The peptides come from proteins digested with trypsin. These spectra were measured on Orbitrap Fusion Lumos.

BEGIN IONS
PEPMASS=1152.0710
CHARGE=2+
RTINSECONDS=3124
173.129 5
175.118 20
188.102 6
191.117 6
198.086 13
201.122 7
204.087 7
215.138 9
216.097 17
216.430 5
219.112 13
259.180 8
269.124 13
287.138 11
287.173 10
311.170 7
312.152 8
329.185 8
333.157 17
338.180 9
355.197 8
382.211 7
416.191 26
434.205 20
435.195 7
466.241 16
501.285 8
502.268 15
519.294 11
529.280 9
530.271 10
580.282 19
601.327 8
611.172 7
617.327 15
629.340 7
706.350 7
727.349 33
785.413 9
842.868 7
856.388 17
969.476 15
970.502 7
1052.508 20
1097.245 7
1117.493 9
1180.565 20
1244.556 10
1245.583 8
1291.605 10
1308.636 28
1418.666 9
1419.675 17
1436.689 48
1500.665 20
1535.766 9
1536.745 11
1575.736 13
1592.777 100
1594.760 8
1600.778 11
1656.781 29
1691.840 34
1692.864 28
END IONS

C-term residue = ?
Residue: arginine (R).

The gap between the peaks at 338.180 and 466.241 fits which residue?
The two peaks differ by 128.061; this matches glutamine (Q), residue mass 128.059.

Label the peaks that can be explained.
y1 +R = 175.118 | y2 +Y = 338.180 | y3 +Q = 466.241 | y4 +N = 580.282 | y5 +F = 727.349 | y6 +E = 856.388 | y7 +L = 969.476 | b2 +FA = 219.112 | b3 +N = 333.157 | b4 +T = 434.205 | y8-CH4SO = 1052.508 | y12-CH4SO = 1536.745 | b4-H2O = 416.191 | b5-H2O = 529.280 | b8-NH3 = 785.413 | a2 = 191.117

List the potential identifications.
FANTLVGVQQEM[Oxidation]LEFNQYR
Probability: 0.90

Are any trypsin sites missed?
It has none.

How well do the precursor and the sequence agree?
Computed m/z 1152.0599, giving +9.6 ppm error.

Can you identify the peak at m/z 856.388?
The peak at m/z 856.388 belongs to y6, i.e. the last 6 residues (EFNQYR), charge 1+.